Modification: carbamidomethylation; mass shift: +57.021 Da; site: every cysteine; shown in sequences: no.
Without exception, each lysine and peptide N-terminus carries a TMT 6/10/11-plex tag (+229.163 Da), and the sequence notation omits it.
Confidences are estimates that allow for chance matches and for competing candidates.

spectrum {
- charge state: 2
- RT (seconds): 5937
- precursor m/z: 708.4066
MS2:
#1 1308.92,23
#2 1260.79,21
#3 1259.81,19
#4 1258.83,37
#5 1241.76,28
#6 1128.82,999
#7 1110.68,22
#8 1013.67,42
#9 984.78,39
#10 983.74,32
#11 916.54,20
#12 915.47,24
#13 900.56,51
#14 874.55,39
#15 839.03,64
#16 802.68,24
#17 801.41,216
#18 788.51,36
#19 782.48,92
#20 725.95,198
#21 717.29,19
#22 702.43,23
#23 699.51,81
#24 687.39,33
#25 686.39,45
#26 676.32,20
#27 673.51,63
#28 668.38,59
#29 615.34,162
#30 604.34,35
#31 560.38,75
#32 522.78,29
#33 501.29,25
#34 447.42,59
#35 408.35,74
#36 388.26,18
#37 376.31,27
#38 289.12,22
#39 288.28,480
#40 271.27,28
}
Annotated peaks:
288.28	y_2 +IR
686.39	y_6
801.41	y_7 +D
915.47	y_8 +N
501.29	b_3 +ALS
615.34	b_4 +N
1128.82	b_9
1241.76	b_10 +I
668.38	y_6-H2O
1110.68	b_9-H2O
702.43	a_5
699.51	p-H2O²⁺
Peptide: ALSNDEGVLIR - 95%
Chemical formula: C58[13C]4H107N16[15N]O20 | Calculated mass: 1414.7983 Da | Bonds covered: 5 of 10 | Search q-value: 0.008 | Protein: Serine/threonine-protein kinase sepA (PAPYR_5555, A0ABQ8UH66) | Organism: Paratrimastix pyriformis | Precursor neutral mass: 1414.799 Da | Stretches of unproven order: A1-S3, E6-L9

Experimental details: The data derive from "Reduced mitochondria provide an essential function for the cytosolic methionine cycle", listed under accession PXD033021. The biological source of the sample is Paratrimastix pyriformis. Conditions of this sample: material: cells; tmt channels: differential centrifugation subcellular fractions (LOPIT). Digest: trypsin. Data were collected with CID fragmentation on Orbitrap Fusion. Low-resolution MS/MS; allow 0.5 m/z on fragment masses.